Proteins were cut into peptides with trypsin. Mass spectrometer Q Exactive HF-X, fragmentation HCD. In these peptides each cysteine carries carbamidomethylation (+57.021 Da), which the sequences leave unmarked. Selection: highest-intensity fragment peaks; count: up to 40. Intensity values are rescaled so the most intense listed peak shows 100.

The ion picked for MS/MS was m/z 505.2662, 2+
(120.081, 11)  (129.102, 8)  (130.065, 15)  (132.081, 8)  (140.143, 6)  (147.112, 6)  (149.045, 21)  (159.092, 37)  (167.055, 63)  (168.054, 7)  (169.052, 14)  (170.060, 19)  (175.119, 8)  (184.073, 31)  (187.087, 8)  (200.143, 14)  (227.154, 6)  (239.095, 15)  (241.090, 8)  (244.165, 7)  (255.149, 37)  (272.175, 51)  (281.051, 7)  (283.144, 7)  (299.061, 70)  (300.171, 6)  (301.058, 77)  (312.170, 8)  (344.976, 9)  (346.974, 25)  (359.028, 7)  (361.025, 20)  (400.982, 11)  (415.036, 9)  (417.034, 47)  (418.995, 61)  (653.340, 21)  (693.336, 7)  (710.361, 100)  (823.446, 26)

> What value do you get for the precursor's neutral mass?
Result 1008.518 Da; calc: (m/z − 1.00728) × 2.

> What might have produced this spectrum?
1) WLGPFSFR (confidence 0.99)

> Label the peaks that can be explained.
120.081 = immonium F, 159.092 = immonium W, 175.119 = y1, 272.175 = a2, 300.171 = b2, 653.340 = y5, 693.336 = y6-NH3, 710.361 = y6, 823.446 = y7

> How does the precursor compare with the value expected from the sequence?
From the calculated m/z, 505.2663, an error of -0.3 ppm follows.

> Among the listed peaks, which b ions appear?
b2.

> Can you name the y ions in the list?
y1, y5, y6 and y7.

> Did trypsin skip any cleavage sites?
Missed sites: 0.